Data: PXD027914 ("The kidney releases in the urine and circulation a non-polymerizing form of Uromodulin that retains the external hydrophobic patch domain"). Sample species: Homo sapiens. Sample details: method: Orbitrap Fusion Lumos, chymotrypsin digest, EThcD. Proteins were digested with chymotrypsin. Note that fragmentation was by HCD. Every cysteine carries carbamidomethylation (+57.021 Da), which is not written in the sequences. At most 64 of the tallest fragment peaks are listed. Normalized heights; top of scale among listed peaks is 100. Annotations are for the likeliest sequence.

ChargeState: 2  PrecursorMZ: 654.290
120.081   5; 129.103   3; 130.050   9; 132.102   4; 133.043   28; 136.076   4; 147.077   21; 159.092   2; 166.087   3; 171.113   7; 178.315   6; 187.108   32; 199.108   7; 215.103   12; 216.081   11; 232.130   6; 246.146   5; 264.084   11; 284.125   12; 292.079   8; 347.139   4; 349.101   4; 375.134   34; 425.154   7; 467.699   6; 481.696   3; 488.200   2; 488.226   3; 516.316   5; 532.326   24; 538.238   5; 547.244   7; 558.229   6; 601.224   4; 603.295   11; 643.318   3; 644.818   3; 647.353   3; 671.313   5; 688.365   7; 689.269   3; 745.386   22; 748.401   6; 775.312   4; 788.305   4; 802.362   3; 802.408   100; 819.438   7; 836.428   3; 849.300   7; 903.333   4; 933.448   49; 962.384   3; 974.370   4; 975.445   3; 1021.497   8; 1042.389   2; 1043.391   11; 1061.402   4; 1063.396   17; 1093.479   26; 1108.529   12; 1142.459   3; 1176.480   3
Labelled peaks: 132.10 [y1], 133.04 [imm(C(cam))], 187.11 [a2], 215.10 [b2], 264.08 [internal-CM-CO], 292.08 [internal-CM], 347.14 [a3], 349.10 [internal-CMG], 375.13 [b3], 516.32 [y4], 538.24 [y10-H2O^2], 547.24 [y10^2], 688.37 [y6], 745.39 [y7], 802.41 [y8], 933.45 [y9], 1063.40 [b10], 1093.48 [y10], 1176.48 [b11]
Leading candidate: DVCMGGGDRDIL
Reliability: confident
Molecular formula: C51H86N16O20S2; Calculated mass: 1306.5646 Da; Explained intensity: 58%; Bonds covered: 8 of 11; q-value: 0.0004; Measured neutral mass: 1306.565 Da; Order not shown by the fragments: D1-V2, G7-D8, R9-D10